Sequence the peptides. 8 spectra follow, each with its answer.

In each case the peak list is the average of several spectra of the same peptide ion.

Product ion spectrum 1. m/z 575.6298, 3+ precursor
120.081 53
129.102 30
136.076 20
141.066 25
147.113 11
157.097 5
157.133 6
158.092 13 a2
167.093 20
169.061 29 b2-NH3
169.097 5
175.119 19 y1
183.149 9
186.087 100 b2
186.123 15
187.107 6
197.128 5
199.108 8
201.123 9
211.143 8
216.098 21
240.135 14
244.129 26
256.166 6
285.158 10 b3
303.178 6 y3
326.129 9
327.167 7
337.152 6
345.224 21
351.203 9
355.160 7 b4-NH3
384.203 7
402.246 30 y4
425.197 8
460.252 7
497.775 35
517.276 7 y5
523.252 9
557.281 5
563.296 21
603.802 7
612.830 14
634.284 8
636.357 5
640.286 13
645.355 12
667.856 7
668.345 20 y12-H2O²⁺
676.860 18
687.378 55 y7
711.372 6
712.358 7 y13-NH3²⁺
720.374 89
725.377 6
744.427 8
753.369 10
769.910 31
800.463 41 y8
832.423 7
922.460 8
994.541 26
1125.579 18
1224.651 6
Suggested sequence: ANVSQVM[+15.9949]H[+42.0106]IIGDVAGR, 99%
Calculated monoisotopic mass: 1723.8676 Da
Explained intensity: 32%
Backbone bonds with an ion: 8 of 15
Order not shown by the fragments: A1-N2, S4-H8, I10-G11, A14-G15

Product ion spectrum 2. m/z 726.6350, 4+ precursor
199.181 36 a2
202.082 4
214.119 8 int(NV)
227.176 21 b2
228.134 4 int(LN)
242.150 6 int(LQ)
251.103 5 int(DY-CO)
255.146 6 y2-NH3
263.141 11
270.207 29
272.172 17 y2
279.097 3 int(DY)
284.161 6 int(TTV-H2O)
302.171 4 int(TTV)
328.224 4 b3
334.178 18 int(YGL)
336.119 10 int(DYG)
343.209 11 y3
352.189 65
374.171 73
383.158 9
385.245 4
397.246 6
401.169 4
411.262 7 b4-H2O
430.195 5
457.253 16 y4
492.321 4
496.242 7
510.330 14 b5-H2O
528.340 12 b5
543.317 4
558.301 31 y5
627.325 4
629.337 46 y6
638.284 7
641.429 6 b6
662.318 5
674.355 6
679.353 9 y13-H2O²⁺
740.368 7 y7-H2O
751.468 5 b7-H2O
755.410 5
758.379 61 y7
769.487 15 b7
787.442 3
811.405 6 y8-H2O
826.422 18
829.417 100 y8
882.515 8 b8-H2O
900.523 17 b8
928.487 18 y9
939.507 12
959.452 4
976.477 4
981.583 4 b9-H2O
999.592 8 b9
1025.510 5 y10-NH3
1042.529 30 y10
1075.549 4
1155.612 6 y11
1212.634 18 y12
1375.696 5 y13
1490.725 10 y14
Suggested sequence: IITTVLQMVVN[+0.9840]SIDYGLNVAEATNAPR, 99%
Calculated monoisotopic mass: 2902.5110 Da
Explained intensity: 68%
Backbone bonds with an ion: 20 of 26
Order not shown by the fragments: T4-V5, V10-I13, P26-R27

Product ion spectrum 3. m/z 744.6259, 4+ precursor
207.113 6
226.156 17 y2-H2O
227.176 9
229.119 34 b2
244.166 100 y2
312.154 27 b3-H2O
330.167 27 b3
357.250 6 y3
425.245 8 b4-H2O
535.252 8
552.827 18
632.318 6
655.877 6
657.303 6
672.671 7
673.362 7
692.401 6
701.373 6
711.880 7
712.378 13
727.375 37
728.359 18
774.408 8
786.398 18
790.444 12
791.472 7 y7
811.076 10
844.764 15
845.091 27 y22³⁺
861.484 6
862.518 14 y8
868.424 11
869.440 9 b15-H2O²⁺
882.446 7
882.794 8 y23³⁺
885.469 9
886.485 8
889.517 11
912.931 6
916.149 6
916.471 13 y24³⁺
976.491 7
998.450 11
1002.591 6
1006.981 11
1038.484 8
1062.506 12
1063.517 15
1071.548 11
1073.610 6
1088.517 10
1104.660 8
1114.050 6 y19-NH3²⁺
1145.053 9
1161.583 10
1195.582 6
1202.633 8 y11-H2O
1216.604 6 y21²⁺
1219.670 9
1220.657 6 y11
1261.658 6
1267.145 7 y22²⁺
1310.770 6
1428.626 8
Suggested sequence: DITLTSTC[+57.0215]EHHFVTIDGK[+58.0055]ATVAYIPK, 90%
Calculated monoisotopic mass: 2974.4746 Da
Explained intensity: 43%
Backbone bonds with an ion: 9 of 25
Order not shown by the fragments: D1-I2, S6-I15, D16-K18, T20-Y23, P25-K26

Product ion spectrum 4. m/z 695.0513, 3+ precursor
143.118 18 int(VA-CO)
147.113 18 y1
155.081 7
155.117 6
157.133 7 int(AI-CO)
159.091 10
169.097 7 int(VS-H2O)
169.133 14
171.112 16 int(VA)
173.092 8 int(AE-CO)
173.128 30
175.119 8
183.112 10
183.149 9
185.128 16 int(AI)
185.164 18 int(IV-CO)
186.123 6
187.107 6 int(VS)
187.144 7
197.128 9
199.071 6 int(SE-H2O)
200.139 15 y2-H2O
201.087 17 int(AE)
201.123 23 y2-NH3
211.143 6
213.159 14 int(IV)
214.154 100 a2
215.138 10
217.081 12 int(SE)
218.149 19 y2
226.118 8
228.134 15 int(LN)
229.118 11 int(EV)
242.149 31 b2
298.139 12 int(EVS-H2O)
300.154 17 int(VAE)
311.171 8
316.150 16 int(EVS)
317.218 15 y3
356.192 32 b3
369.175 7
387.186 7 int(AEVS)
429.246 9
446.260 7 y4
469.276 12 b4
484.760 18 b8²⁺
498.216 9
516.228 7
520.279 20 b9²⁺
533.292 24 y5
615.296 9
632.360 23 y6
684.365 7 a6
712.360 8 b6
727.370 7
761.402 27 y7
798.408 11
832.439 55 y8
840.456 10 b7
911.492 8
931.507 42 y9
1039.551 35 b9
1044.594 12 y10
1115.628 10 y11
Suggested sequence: [+57.0215]-ALNLQDKQAIVAEVSEVAK, 99%
Calculated monoisotopic mass: 2082.1321 Da
Explained intensity: 78%
Backbone bonds with an ion: 16 of 18
Order not shown by the fragments: A1-L2, Q5-D6

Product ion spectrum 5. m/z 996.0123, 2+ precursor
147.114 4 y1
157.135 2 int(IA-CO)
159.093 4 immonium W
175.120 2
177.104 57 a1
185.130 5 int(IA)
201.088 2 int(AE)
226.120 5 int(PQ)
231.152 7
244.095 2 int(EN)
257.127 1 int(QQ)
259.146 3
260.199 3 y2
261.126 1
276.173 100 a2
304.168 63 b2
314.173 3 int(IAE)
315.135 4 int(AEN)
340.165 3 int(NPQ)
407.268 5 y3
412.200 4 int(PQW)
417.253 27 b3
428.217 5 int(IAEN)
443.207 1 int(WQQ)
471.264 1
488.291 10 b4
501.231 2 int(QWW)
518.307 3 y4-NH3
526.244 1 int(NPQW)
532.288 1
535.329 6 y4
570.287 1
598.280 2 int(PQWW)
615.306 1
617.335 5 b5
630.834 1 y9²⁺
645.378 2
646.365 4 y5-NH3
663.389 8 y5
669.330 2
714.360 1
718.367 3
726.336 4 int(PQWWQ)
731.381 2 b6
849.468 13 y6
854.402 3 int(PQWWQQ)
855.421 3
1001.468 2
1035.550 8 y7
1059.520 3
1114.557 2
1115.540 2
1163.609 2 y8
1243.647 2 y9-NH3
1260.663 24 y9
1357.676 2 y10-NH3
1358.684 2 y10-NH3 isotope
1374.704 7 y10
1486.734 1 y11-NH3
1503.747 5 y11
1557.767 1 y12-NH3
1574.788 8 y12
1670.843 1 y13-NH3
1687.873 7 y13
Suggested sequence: [+57.0215]-FVIAENPQWWQQFLK, 99%
Calculated monoisotopic mass: 1990.0101 Da
Explained intensity: 92%
Backbone bonds with an ion: 13 of 14
Order not shown by the fragments: F1-V2

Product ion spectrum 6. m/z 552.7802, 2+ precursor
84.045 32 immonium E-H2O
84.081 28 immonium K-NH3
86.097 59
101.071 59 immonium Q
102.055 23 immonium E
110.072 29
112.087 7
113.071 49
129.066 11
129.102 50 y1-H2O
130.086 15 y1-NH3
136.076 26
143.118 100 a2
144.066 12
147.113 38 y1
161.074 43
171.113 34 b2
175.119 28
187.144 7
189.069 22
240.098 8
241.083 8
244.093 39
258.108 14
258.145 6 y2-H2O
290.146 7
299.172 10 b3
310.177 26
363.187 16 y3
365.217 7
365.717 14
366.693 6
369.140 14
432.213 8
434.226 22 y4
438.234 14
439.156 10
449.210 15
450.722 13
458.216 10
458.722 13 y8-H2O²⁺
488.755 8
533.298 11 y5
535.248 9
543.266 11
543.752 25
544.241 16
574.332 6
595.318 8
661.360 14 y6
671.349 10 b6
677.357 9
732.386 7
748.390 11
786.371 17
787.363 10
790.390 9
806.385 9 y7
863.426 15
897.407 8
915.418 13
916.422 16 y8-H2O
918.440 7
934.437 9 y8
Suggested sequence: AVQE[+15.9949]QVASEK, 99%
Calculated monoisotopic mass: 1103.5459 Da
Explained intensity: 43%
Backbone bonds with an ion: 7 of 9
Order not shown by the fragments: A1-V2, S8-E9

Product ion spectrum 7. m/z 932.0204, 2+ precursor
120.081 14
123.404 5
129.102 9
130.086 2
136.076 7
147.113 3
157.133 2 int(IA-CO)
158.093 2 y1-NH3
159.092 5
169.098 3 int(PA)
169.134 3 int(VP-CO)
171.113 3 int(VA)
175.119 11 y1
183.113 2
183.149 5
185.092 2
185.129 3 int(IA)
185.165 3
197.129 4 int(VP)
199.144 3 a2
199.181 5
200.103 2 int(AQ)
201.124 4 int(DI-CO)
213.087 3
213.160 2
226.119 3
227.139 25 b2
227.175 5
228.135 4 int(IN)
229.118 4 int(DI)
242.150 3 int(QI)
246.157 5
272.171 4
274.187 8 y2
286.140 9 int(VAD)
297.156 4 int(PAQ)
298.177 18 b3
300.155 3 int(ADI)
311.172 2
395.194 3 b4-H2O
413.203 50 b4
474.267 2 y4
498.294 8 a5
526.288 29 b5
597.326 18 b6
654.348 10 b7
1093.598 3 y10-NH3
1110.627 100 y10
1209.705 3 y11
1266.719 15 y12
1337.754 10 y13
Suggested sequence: [+27.9949]-VVADIAGVPAQINIAEVR, 99%
Calculated monoisotopic mass: 1862.0262 Da
Explained intensity: 81%
Backbone bonds with an ion: 10 of 17
Order not shown by the fragments: V1-V2, P9-I14, A15-E16

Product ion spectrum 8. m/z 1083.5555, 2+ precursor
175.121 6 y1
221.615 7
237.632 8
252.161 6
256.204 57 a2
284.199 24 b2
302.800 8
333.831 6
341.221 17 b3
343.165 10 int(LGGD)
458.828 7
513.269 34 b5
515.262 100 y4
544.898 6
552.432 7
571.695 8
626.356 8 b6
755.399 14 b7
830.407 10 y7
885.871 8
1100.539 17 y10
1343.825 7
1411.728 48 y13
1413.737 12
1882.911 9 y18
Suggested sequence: [+57.0215]-ILGGDLEPTLGNVSLDPNER, 90%
Calculated monoisotopic mass: 2165.0964 Da
Explained intensity: 80%
Backbone bonds with an ion: 9 of 19
Order not shown by the fragments: I1-L2, G4-D5, P8-L10, G11-V13, S14-D16, P17-E19

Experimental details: Material from Escherichia coli was analysed. The fragments were produced by HCD.